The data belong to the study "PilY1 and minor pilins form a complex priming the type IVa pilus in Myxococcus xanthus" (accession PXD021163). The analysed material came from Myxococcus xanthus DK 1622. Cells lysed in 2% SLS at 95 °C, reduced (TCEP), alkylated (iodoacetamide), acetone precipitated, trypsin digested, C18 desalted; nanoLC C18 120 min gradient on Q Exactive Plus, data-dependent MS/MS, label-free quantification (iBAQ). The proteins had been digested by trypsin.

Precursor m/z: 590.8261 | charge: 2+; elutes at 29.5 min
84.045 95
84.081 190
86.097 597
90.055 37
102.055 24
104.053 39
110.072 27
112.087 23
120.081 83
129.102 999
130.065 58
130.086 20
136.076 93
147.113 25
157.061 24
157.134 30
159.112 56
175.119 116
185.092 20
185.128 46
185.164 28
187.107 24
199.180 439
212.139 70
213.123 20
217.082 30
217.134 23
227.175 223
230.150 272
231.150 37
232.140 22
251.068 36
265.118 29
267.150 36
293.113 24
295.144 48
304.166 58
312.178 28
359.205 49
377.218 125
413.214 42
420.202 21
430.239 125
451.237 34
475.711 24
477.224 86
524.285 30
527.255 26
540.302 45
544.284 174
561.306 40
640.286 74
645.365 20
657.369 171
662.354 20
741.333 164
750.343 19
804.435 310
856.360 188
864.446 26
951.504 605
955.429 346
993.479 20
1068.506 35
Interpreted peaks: 175.12 y1+; 232.14 y2+; 430.24 y4+; 544.28 y5+; 657.37 y6+; 804.44 y7+; 951.50 y8+; 540.30 y9++; 230.15 b2+; 377.22 b3+; 524.29 b4+; 413.21 y4-NH3+; 527.26 y5-NH3+; 212.14 b2-H2O+; 213.12 b2-NH3+; 359.21 b3-H2O+; 267.15 internal-FF-CO; 295.14 internal-FF; 84.08 imm. K-NH3; 86.10 imm. L/I; 112.09 imm. R-NH3; 120.08 imm. F; 231.15 b2+ isotope
Match: TKFFINPTGR (confidence 99%)
Formula: C55H85N15O14
Monoisotopic mass: 1179.6400 Da
Intensity explained: 47%
Observed mass: 1179.638 Da
Stretches of unproven order: P7-T8
Probably co-isolated: IIVDTYGGMGR (2+), giving 227.18 b2+; 420.20 y4+; 477.22 y5+; 640.29 y6+; 741.33 y7+; 856.36 y8+; 955.43 y9+; 1068.51 y10+